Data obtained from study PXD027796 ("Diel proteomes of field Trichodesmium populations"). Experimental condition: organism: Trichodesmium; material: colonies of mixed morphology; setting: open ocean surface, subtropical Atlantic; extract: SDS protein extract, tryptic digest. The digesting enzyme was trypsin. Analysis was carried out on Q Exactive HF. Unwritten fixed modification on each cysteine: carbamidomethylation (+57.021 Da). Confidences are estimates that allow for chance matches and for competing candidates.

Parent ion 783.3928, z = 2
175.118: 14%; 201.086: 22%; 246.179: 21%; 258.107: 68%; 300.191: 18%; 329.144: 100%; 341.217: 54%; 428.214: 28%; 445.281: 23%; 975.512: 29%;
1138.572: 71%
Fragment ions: 246.179 = y2; 445.281 = y4; 975.512 = y9; 1138.572 = y10; 258.107 = b3; 329.144 = b4; 428.214 = b5; 201.086 = AE internal
Proposed peptide: GAEAVYSEEGKAQVK
Probability: 90%
Modified residues: none; Molecular formula: C67H108N18O25; Matched intensity: 81%; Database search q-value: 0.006; Precursor neutral mass: 1564.771 Da; Stretches of unproven order: G1-E3, S7-K11, A12-Q13, V14-K15